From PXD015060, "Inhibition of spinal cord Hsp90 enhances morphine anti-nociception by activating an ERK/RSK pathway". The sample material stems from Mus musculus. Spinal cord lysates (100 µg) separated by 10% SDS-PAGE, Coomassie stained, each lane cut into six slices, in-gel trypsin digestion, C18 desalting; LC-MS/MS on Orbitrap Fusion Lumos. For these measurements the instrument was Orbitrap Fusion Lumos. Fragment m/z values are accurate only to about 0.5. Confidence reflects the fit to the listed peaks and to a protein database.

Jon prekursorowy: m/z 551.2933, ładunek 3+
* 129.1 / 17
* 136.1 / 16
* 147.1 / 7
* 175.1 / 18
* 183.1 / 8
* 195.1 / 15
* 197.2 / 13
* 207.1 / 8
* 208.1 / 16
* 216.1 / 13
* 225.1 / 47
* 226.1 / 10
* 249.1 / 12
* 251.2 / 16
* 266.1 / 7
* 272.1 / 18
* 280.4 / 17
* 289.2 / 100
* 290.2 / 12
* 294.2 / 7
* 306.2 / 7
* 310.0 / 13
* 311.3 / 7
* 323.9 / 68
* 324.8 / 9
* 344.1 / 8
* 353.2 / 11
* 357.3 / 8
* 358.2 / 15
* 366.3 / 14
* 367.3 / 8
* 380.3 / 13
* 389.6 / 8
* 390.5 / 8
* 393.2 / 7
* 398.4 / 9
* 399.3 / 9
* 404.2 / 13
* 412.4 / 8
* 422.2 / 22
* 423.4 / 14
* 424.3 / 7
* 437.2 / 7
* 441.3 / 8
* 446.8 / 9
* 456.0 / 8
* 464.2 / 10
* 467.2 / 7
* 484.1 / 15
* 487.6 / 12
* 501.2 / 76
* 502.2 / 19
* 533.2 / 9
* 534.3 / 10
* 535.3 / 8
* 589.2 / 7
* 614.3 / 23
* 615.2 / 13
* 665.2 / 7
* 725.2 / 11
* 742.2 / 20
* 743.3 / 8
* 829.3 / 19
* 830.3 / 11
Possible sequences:
1. SHKPLM[+15.9949]LSQLPDNR, probability 99%
Precursor error: +4.2 ppm; Explained intensity: 48%; Precursor neutral mass: 1650.858 Da
Annotation:
* 129.1 / 17 (unknown)
* 136.1 / 16 (unknown)
* 147.1 / 7 (unknown)
* 175.1 / 18 (y1)
* 183.1 / 8 (unknown)
* 195.1 / 15 (unknown)
* 197.2 / 13 (a2)
* 207.1 / 8 (b2-18)
* 208.1 / 16 (unknown)
* 216.1 / 13 (unknown)
* 225.1 / 47 (b2)
* 226.1 / 10 (unknown)
* 249.1 / 12 (unknown)
* 251.2 / 16 (y4^2+)
* 266.1 / 7 (unknown)
* 272.1 / 18 (y2-17)
* 280.4 / 17 (unknown)
* 289.2 / 100 (y2)
* 290.2 / 12 (unknown)
* 294.2 / 7 (unknown)
* 306.2 / 7 (unknown)
* 310.0 / 13 (unknown)
* 311.3 / 7 (unknown)
* 323.9 / 68 (unknown)
* 324.8 / 9 (unknown)
* 344.1 / 8 (unknown)
* 353.2 / 11 (b3)
* 357.3 / 8 (unknown)
* 358.2 / 15 (unknown)
* 366.3 / 14 (unknown)
* 367.3 / 8 (unknown)
* 380.3 / 13 (unknown)
* 389.6 / 8 (unknown)
* 390.5 / 8 (unknown)
* 393.2 / 7 (unknown)
* 398.4 / 9 (unknown)
* 399.3 / 9 (unknown)
* 404.2 / 13 (y3)
* 412.4 / 8 (b7^2+)
* 422.2 / 22 (a4)
* 423.4 / 14 (unknown)
* 424.3 / 7 (unknown)
* 437.2 / 7 (unknown)
* 441.3 / 8 (unknown)
* 446.8 / 9 (b8-18^2+)
* 456.0 / 8 (b8^2+)
* 464.2 / 10 (unknown)
* 467.2 / 7 (unknown)
* 484.1 / 15 (unknown)
* 487.6 / 12 (unknown)
* 501.2 / 76 (y4)
* 502.2 / 19 (y4 isotope)
* 533.2 / 9 (unknown)
* 534.3 / 10 (unknown)
* 535.3 / 8 (unknown)
* 589.2 / 7 (unknown)
* 614.3 / 23 (y5)
* 615.2 / 13 (unknown)
* 665.2 / 7 (unknown)
* 725.2 / 11 (unknown)
* 742.2 / 20 (y6)
* 743.3 / 8 (y6 isotope)
* 829.3 / 19 (y7)
* 830.3 / 11 (y7 isotope)